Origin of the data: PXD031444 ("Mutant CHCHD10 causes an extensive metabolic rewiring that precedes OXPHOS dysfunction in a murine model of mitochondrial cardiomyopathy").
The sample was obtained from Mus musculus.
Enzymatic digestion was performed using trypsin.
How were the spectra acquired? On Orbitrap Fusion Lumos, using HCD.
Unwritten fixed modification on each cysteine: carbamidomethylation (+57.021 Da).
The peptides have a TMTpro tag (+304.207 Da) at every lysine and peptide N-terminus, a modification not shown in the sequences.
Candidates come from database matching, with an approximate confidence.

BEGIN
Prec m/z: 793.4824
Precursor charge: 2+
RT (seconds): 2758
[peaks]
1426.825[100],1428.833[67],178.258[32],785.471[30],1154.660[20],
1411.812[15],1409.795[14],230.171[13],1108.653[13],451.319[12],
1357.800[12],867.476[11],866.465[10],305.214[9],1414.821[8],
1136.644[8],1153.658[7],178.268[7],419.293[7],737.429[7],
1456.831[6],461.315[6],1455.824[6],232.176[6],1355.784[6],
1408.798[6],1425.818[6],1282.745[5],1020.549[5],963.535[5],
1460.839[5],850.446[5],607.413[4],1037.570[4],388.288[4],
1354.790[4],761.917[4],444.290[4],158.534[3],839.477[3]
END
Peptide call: RFEELGVK
Posterior probability: 0.90
Modifications: only the fixed ones; Calculated mass: 1584.9485 Da; Precursor error: +1.1 ppm; Bonds covered: 5 of 7; Taxon: Mus musculus; Precursor neutral mass: 1584.950 Da; Order taken from the database: F2-E3, G6-V7
Peaks accounted for: 451.319 (y(1)), 867.476 (b(4) M+1), 866.465 (b(4)), 305.214 (tag ion), 737.429 (b(3)), 461.315 (b(1)), 607.413 (y(3))